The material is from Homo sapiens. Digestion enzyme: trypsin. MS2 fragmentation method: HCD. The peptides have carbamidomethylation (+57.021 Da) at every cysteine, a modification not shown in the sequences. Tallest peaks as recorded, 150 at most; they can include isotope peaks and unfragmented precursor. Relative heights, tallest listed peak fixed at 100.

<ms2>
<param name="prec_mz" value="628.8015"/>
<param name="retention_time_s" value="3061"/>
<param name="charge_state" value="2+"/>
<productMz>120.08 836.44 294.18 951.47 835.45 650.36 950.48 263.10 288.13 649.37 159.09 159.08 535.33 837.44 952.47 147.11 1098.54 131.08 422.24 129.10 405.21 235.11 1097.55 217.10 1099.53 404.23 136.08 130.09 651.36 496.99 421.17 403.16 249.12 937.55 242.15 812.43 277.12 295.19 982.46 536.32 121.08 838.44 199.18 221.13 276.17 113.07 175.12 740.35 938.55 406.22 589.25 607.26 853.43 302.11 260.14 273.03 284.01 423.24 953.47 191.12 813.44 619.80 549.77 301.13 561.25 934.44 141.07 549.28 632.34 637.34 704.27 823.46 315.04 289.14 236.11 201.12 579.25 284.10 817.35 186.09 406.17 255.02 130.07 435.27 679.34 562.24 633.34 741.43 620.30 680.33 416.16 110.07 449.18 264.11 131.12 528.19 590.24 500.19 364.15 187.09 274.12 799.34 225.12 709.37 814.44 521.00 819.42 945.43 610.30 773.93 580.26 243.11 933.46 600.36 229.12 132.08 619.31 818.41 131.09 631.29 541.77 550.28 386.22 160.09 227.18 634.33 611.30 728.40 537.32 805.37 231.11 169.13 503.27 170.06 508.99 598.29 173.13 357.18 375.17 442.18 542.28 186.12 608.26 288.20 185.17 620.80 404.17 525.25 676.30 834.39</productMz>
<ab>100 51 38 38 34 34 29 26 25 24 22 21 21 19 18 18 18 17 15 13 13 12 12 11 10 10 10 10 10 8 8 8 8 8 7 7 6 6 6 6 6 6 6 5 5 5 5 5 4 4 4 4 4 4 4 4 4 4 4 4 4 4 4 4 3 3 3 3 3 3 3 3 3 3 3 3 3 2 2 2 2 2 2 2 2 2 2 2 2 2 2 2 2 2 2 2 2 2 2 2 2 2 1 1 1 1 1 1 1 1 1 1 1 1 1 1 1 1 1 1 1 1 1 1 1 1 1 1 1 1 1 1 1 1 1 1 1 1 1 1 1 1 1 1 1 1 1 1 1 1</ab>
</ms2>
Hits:
  GTFDWN(deam)LQFK	0.99
Modified residues: deamidation on N6
Theoretical neutral mass: 1255.5873 Da
Error: +0.9 ppm
Explained intensity: 68%
Species: Homo sapiens
Precursor neutral mass: 1255.588 Da
Order not fixed by the main ion series: G1-T2
Ion assignments: 120.08 imm F, 836.44 y6, 294.18 y2, 951.47 y7, 650.36 y5, 263.10 FD internal, 288.13 b3-18, 159.09 imm W, 159.08 b2, 535.33 y4, 837.44 y6 iso1, 952.47 y7 iso1, 147.11 y1, 1098.54 y8, 131.08 a2, 422.24 y3, 129.10 y1-18, 405.21 y3-17, 235.11 FD-28 internal, 404.23 y3-18, 130.09 y1-17, 651.36 y5 iso1, 421.17 b4, 403.16 b4-18, 249.12 TF internal, 242.15 LQ internal, 295.19 y2 iso1, 121.08 imm F iso1, 838.44 y6 iso2, 221.13 TF-28 internal, 276.17 y2-18, 406.22 y3-17 iso1, 589.25 b5-18, 607.26 b5, 302.11 DW internal, 423.24 y3 iso1, 953.47 y7 iso2, 619.80 prec-18^2+, 549.77 y8^2+, 934.44 y7-17, 141.07 b2-18, 704.27 b6-18, 289.14 b3-18 iso1, 236.11 FD-28 internal iso1, 201.12 N(deam)L-28 internal, 817.35 b7-18, 633.34 y5-17, 620.30 prec-18^2+ iso1, 449.18 FDW internal, 264.11 FD internal iso1, 364.15 TFD internal, 274.12 DW-28 internal, 819.42 y6-17, 945.43 b8-18, 933.46 y7-18, 229.12 N(deam)L internal, 131.09 y1-17 iso1, 550.28 y8^2+ iso1, 160.09 imm W iso1, 231.11 TF-18 internal, 357.18 N(deam)LQ internal, 608.26 b5 iso1, 620.80 prec-18^2+ iso2